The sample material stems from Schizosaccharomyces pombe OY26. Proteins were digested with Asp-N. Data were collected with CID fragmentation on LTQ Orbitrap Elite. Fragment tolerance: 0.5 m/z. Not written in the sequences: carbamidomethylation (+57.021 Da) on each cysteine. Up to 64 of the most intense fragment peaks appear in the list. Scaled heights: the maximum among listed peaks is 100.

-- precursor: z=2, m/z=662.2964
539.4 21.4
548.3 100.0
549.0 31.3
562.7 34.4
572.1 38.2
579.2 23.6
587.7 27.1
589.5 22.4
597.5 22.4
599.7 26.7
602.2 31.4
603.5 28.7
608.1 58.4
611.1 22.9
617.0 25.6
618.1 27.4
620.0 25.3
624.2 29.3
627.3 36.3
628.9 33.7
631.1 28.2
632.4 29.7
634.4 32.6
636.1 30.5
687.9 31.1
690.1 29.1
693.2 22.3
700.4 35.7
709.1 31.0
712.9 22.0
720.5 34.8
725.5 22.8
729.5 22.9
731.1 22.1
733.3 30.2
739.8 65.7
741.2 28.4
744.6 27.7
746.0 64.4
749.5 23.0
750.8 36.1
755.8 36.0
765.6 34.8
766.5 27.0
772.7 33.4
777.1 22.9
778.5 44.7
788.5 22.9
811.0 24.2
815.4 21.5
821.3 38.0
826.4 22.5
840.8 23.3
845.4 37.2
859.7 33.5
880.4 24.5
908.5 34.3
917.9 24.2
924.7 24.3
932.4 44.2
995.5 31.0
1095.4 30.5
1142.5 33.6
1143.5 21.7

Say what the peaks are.
y9++ = 548.3 | y8 = 932.4 | b7 = 821.3 | y7 = 845.4 | b8 = 908.5 | b10 = 1142.5 | b9 = 995.5 | y9 = 1095.4 | y5 = 632.4 | a8 = 880.4 | y6 = 788.5 | b10 M+1 = 1143.5

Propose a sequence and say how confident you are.
DIYSGRESSFY
Confidence in the match: 99%
Alternative assignments: nothing close

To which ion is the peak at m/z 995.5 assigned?
The peak at m/z 995.5 is the ion b9, which here means the first 9 residues (DIYSGRESS), charge 1+.

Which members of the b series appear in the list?
b7, b8, b9 and b10.

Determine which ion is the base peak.
The ion y9++ accounts for m/z 548.3: the last 9 residues (YSGRESSFY), charge 2+.

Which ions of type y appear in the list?
y5, y6, y7, y8 and y9.